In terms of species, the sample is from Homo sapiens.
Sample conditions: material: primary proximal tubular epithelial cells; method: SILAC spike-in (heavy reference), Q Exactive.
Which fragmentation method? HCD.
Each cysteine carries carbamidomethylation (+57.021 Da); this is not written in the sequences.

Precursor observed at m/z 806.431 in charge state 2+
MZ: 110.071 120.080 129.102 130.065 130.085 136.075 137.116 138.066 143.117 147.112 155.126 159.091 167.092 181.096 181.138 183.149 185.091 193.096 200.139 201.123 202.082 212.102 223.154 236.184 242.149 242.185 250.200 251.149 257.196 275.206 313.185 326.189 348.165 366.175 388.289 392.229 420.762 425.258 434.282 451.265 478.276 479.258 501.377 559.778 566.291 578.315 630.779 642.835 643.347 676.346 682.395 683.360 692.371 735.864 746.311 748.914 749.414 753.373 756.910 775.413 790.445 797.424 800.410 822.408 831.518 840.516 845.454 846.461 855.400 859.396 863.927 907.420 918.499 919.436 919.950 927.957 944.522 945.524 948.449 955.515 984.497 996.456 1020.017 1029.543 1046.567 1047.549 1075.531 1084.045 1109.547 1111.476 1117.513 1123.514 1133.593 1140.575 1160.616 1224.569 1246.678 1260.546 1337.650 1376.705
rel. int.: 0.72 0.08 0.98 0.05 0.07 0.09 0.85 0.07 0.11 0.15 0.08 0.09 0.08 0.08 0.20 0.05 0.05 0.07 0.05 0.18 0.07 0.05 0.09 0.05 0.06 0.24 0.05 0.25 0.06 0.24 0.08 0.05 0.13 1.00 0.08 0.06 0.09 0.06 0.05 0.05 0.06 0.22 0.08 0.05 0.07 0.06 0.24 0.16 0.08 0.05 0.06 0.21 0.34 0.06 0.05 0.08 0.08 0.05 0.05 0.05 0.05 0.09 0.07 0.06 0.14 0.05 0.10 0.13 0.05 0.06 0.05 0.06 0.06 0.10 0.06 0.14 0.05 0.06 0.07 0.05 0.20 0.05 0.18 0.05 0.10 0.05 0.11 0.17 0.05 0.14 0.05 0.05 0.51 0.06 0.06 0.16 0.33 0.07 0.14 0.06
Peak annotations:
imm H 110.071
y1-H2O 129.102
y1-NH3 130.085
y1 147.112
a2 201.123
internal-LH-CO 223.154
internal-LK 242.185
internal-LH 251.149
y2-H2O 257.196
y2 275.206
b3-H2O 348.165
b3 366.175
y3 388.289
a4 451.265
b4 479.258
y4 501.377
b5 566.291
y11-H2O++ 683.360
y11++ 692.371
y12++ 748.914
y12++ M+1 749.414
y6 790.445
parent-H2O++ 797.424
b7 822.408
y7 918.499
y8-NH3 1029.543
y8 1046.567
b9 1111.476
y9 1133.593
b10 1224.569
y10 1246.678
b11 1337.650
Best match: DLHLSQQCELLKK (99%)
PTMs: only the fixed ones; Formula: C69H118N20O22S; Organism: Homo sapiens; Observed mass: 1610.847 Da